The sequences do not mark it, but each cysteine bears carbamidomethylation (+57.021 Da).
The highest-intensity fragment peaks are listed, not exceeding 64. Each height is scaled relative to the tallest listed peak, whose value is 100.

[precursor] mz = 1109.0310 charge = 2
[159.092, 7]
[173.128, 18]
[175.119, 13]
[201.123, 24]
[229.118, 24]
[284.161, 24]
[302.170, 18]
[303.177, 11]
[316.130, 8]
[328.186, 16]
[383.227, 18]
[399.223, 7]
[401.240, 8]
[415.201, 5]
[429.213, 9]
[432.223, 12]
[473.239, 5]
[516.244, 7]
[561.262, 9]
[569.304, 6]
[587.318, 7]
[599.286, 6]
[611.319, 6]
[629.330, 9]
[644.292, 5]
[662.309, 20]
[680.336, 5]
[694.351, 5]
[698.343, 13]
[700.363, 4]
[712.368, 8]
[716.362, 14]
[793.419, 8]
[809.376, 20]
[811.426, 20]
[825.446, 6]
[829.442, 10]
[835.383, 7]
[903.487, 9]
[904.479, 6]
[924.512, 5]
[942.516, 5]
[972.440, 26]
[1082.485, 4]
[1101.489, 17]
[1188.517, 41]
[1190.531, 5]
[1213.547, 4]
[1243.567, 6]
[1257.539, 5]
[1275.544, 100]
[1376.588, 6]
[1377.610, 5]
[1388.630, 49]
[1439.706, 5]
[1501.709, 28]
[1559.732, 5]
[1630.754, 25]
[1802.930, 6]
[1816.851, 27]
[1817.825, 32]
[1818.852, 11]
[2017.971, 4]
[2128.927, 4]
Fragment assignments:
y1+	175.12
y2+	303.18
y3+	432.22
y4+	561.26
y5+	662.31
y6+	809.38
y7+	972.44
y8+	1101.49
y9+	1188.52
y10+	1275.54
y11+	1388.63
y12+	1501.71
y13+	1630.75
y14+	1816.85
b2+	201.12
b3+	302.17
b4+	401.24
b5+	587.32
b6+	716.36
b7+	829.44
b8+	942.52
y5-H2O+	644.29
y10-H2O+	1257.54
b3-H2O+	284.16
b4-H2O+	383.23
b5-H2O+	569.30
b6-H2O+	698.34
b7-H2O+	811.43
b8-H2O+	924.51
a2+	173.13
int(WE)	316.13
int(WEL)	429.21
int(TVWE)	516.24
imm(W)	159.09
Ranking:
- TVTVWELISSEYFTEEQR, very high, 99%
Monoisotopic mass: 2216.0637 Da
Intensity explained: 73%
Cleavages seen: 16 of 17
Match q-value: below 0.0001
Precursor neutral mass: 2216.047 Da
Order not shown by the fragments: T1-V2

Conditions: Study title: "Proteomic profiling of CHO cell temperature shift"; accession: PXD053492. Sample species: Cricetulus griseus. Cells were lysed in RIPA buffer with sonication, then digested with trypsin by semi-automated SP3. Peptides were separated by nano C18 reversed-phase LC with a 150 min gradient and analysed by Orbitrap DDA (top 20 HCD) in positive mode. The protease here was trypsin. Measured on Orbitrap Eclipse (HCD).